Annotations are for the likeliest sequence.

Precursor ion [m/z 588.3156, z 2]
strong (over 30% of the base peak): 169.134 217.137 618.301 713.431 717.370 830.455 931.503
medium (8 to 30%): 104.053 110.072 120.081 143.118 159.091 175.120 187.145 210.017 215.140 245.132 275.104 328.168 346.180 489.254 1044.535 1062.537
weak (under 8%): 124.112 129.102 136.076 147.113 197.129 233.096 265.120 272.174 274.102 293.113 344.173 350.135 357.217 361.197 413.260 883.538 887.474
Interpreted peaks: Imm-M 104.05 | Imm-W 159.09 | y1 175.12 | internal TL-CO 187.15 | internal TL-H2O 197.13 | internal TL 215.14 | a2 217.14 | internal MT 233.10 | b2 245.13 | b3-H2O 328.17 | y2-NH3 344.17 | b3 346.18 | y2 361.20 | y3 489.25 | y4 618.30 | y5 717.37 | y6 830.46 | y7 931.50 | y8-H2O 1044.54 | y8 1062.54
Top hit: IMTLVEQWR, very strong
Modifications: none
Monoisotopic mass: 1174.6169 Da
Bonds covered: 8 of 8
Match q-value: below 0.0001
Taxon: Bacillus subtilis
Precursor neutral mass: 1174.617 Da
Residues the ladder does not order: none

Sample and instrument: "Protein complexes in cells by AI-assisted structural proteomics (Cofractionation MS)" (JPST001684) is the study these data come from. The sample under study is from Bacillus subtilis subsp. subtilis str. 168. Digest: trypsin. Mass spectrometer: Q Exactive.